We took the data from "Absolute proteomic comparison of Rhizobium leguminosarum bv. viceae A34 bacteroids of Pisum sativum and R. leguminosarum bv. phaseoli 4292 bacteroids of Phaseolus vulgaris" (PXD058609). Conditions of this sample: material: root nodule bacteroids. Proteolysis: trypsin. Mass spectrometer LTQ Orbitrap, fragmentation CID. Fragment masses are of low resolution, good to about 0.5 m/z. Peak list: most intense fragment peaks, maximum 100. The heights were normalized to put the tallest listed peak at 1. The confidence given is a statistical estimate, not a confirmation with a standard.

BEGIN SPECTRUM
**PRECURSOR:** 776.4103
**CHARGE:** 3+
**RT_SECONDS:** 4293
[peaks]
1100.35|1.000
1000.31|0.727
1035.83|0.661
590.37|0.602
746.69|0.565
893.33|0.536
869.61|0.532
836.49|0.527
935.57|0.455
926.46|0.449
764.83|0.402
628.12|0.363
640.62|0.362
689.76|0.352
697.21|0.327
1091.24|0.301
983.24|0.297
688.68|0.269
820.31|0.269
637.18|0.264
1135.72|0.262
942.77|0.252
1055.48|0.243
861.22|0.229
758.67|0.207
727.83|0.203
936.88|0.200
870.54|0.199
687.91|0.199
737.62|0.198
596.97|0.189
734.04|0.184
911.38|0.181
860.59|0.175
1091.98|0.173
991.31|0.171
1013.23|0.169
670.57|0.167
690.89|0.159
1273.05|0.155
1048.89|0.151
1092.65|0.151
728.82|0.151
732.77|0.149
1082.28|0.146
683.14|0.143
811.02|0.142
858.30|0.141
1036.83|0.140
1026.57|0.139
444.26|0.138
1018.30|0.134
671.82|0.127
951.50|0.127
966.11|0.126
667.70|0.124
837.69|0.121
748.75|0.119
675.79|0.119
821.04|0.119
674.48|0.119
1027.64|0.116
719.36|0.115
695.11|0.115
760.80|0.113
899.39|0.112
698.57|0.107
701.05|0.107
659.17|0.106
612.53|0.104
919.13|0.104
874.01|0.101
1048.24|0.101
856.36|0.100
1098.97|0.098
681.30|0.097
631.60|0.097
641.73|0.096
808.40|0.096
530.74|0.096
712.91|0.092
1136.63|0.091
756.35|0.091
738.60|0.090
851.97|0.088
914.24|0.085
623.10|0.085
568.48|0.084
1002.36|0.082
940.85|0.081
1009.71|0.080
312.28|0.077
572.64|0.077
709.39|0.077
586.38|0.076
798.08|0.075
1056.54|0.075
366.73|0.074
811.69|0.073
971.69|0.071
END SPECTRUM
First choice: KEAPWNTLDHSLVFVPMSKK (confidence 90%)
PTMs: none | Theoretical neutral mass: 2326.2144 Da | Backbone bonds with an ion: 12 of 19 | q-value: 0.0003
Peak identities:
312.28: b3-NH3
568.48: y10^2+
572.64: y15^3+
590.37: y5
596.97: b10^2+
637.18: y11^2+
640.62: b11^2+
697.21: b12^2+
709.39: b6-NH3
746.69: b13^2+
836.49: y7
869.61: b15^2+
935.57: y8
951.50: y16^2+
1000.31: y17^2+
1035.83: y18^2+
1055.48: b9
1056.54: b9 iso1
1091.24: b19^2+
1100.35: y19^2+
1135.72: y10
1136.63: y10 iso1